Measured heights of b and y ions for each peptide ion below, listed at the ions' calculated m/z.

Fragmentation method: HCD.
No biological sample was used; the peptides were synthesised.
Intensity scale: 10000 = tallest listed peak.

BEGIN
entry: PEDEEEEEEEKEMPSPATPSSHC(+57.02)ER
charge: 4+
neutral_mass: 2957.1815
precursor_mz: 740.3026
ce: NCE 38
MZ|relative abundance|ion
175.1190|1016|y1
227.1026|1965|b2
301.1292|483|y4++
304.1616|247|y2
342.1296|2139|b3
344.6452|412|y5++
381.1733|187|y10+++
436.6876|3477|y7++
464.1922|1058|y3
471.1722|1426|b4
487.2114|734|y8++
571.2564|964|y10++
600.2148|1217|b5
601.2511|1353|y4
663.2988|194|y12++
688.2831|1624|y5
729.2574|1141|b6
751.7863|1167|b12++
775.3152|3127|y6
817.3065|598|b13++
858.2999|810|b7
872.3679|10000|y7
973.4156|1349|y8
987.3425|485|b8
1044.4528|834|y9
1116.3851|262|b9
1141.5055|984|y10
1228.5375|275|y11
1245.4277|355|b10
1325.5903|521|y12
1502.5653|248|b12
END

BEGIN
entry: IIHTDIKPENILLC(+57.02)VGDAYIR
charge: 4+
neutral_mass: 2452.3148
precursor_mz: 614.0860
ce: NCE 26
MZ|relative abundance|ion
175.1190|1216|y1
227.1754|1328|b2
288.2030|1002|y2
364.2343|393|b3
397.2138|982|y7++
451.2664|1980|y3
463.2697|1225|b12+++
477.2291|600|y8++
500.9643|750|b13+++
522.3035|2747|y4
533.7711|549|y9++
581.3168|1204|b10++
637.3304|2617|y5
637.8588|4255|b11++
693.3930|815|b6
694.3519|10000|y6
750.9429|5200|b13++
793.4203|3433|y7
830.9582|3313|b14++
953.4509|978|y8
966.5166|778|b17++
END

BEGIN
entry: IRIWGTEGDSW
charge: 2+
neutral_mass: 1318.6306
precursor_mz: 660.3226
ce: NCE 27
MZ|relative abundance|ion
205.0972|10000|y1
270.1924|1680|b2
292.1292|8540|y2
364.2161|86|b6++
383.2765|1726|b3
407.1561|329|y3
428.7374|238|b7++
457.2481|173|b8++
464.1776|560|y4
514.7616|1115|b9++
558.2776|1826|b10++
569.3558|4585|b4
593.2202|712|y5
626.3773|1455|b5
694.2679|282|y6
727.4250|2520|b6
751.2893|876|y7
856.4676|3967|b7
913.4890|1774|b8
937.3687|557|y8
1028.5160|9131|b9
1050.4528|286|y9
1115.5480|8569|b10
1206.5538|145|y10
END

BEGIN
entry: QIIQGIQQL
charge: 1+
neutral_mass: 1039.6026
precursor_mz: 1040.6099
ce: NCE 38
MZ|relative abundance|ion
132.1019|469|y1
242.1499|10000|b2
260.1605|550|y2
355.2340|2069|b3
388.2191|263|y3
483.2926|365|b4
540.3140|1207|b5
653.3981|135|b6
END

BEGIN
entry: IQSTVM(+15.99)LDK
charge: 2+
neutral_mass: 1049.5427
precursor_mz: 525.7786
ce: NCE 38
MZ|relative abundance|ion
147.1128|5063|y1
242.1499|6885|b2
262.1397|8755|y2
311.1674|743|y5++
329.1819|707|b3
361.6913|142|y6++
375.2238|8638|y3
522.2592|10000|y4
529.2980|211|b5
621.3276|3857|y5
676.3334|319|b6
722.3753|2590|y6
809.4073|9277|y7
937.4659|1256|y8
END

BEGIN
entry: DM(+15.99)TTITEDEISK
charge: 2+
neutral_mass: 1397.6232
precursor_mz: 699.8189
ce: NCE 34
MZ|relative abundance|ion
147.1128|1205|y1
234.1448|4653|y2
263.0696|7944|b2
347.2289|2563|y3
364.1173|1622|b3
465.1650|197|b4
476.2715|1763|y4
591.2985|2654|y5
720.3410|2231|y6
821.3887|10000|y7
934.4728|5361|y8
1035.5204|3574|y9
1136.5681|3230|y10
END

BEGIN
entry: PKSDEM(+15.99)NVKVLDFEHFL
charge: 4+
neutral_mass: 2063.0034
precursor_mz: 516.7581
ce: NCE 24
MZ|relative abundance|ion
132.1019|10000|y1
226.1550|1266|b2
279.1319|847|b5++
279.1703|3877|y2
346.6738|3210|y5++
352.6496|1952|b6++
416.2292|1570|y3
416.2325|1570|y10+++
419.8884|1196|b11+++
458.2307|8408|b12+++
503.2586|1678|y12+++
523.2527|2394|b9++
545.2719|4111|y4
546.2728|1281|y13+++
572.7870|8545|b10++
574.3110|3064|y9++
595.9540|7769|b15+++
623.8452|1682|y10++
629.3290|2328|b11++
644.9769|1177|b16+++
656.3242|1681|y16+++
680.8666|5557|y11++
686.8425|6689|b12++
692.3402|5234|y5
807.3672|5752|y6
824.8980|3237|b14++
920.4512|1505|y7
END